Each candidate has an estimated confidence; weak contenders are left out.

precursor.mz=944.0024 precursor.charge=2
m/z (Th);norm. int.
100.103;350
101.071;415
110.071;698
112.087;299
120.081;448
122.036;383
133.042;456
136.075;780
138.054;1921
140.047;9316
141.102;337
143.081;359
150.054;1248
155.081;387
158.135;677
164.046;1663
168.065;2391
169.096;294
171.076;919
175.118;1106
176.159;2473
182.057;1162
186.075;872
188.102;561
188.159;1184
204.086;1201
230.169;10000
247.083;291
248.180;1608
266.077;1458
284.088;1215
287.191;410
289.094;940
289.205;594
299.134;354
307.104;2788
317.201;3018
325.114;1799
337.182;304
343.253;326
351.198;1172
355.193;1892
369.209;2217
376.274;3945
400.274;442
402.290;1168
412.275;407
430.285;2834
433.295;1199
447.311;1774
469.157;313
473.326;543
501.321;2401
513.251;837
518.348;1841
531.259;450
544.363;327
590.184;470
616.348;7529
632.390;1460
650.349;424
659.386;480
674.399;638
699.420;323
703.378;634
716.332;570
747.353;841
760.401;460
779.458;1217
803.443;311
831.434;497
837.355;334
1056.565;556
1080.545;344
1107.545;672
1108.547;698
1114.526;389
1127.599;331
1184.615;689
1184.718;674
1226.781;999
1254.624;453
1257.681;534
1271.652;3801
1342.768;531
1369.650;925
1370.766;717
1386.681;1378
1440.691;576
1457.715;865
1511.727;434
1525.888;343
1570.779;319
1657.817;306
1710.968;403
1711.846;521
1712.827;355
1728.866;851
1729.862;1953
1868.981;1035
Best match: [TMT6plex]-SIAN[Deamidated]SGANYFNAAK[TMT6plex]
Reliability: 99%
Mods: a TMT 6/10/11-plex tag on the N-terminus, deamidation on N4 and a TMT 6/10/11-plex tag on K14 | Precursor error: -2.0 ppm | Intensity explained: 45% | Bonds covered: 12 of 13 | Organism: Nematostella vectensis | Observed mass: 1885.990 Da | Stretches of unproven order: N8-Y9
Labelled peaks:
y1	376.274
y2	447.311
y3	518.348
y4	632.390
y5	779.458
y7	1056.565
y8	1127.599
y9	1184.615
y10	1271.652
y11	1386.681
y12	1457.715
b1	317.201
b2	430.285
b3	501.321
b4	616.348
b5	703.378
b6	760.401
b7	831.434
b9	1108.547
b11	1369.650
b12	1440.691
b13	1511.727
y10-17	1254.624
b2-18	412.275
a1	289.205
a2	402.290
a3	473.326
a7	803.443
a9	1080.545
imm(F)	120.081
imm(Y)	136.075
tag ion	230.169

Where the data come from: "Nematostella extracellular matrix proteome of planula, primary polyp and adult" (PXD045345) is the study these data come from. The material is from Nematostella vectensis. The sample: material: decellularized mesoglea (extracellular matrix). The peptides come from proteins digested with trypsin. Instrument for these spectra: Q Exactive.